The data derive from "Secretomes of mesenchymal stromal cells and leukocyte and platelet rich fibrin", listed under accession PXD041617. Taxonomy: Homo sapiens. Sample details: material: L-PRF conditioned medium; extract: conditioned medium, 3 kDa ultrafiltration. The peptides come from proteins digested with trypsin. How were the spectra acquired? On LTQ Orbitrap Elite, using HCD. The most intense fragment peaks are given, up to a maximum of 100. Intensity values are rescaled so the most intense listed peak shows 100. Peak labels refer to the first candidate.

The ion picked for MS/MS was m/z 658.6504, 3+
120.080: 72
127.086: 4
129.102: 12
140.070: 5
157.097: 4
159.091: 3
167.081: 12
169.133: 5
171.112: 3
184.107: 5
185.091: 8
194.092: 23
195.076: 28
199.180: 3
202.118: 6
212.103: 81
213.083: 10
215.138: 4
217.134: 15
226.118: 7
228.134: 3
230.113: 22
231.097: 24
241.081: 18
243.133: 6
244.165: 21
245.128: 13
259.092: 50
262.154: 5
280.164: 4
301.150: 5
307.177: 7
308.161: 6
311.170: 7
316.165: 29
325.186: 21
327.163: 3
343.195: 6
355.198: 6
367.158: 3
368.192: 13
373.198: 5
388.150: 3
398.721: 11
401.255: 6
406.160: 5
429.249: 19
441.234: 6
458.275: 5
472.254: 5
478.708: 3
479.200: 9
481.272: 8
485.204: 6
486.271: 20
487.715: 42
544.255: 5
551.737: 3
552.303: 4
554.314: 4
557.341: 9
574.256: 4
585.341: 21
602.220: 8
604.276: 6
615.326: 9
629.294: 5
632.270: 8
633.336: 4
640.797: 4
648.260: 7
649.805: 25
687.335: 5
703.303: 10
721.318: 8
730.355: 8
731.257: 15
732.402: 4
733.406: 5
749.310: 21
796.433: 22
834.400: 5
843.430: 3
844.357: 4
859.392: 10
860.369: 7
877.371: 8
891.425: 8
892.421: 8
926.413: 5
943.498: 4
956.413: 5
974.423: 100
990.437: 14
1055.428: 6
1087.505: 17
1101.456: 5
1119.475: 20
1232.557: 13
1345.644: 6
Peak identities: 301.150 = y_3 | 429.249 = y_4 | 615.326 = y_5 | 730.355 = y_6 | 859.392 = y_7 | 990.437 = y_8 | 1119.475 = y_9 | 1232.557 = y_10 | 1345.644 = y_11 | 629.294 = b_6 | 129.102 = y_1-H2O | 226.118 = y_2-H2O | 1101.456 = y_9-H2O | 159.091 = Imm-W
Peptide matches:
- MGPTELLIEMEDWKGD(-h2o)K: unlikely, 35%
Precursor neutral mass: 1972.929 Da